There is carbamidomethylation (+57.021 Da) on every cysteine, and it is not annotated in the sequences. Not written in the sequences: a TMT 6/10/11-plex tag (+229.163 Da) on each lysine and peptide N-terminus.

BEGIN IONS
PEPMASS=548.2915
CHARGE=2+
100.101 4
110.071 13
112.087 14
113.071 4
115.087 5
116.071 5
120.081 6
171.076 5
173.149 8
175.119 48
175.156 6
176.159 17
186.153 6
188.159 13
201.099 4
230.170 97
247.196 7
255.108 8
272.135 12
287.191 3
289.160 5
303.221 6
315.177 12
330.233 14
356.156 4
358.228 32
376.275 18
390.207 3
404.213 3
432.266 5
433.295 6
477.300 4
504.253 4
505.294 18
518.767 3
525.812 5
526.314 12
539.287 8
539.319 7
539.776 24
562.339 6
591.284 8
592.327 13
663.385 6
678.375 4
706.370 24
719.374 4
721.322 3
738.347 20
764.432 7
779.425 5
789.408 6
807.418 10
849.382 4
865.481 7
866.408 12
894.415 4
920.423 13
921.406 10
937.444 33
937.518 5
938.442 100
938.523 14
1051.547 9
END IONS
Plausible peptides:
1. QFSNTNR, 99%
Modifications: only the fixed ones
Chemical formula: C43[13C]4H75N14[15N]O15
Calculated mass: 1094.5672 Da
Mass error: +1.2 ppm
Explained intensity: 48%
Cleavages seen: 6 of 6
Stretches of unproven order: none
Fragment assignments:
  112.087 imm R-NH3
  120.081 imm F
  175.119 y(1)
  230.170 cleaved tag
  272.135 y(2)-NH3
  289.160 y(2)
  330.233 a(1)
  358.228 b(1)
  390.207 y(3)
  477.300 a(2)
  504.253 y(4)
  505.294 b(2)
  539.287 prec-H2O²⁺
  539.776 prec-NH3²⁺
  591.284 y(5)
  592.327 b(3)
  678.375 a(4)
  706.370 b(4)
  721.322 y(6)-NH3
  738.347 y(6)
  779.425 a(5)
  789.408 b(5)-H2O
  807.418 b(5)

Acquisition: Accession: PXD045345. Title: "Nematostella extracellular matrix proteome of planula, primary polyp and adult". This sample is of Nematostella vectensis origin. Recorded for this sample: material: decellularized mesoglea (extracellular matrix). Protease for the digest: trypsin. Mass spectrometer: Q Exactive.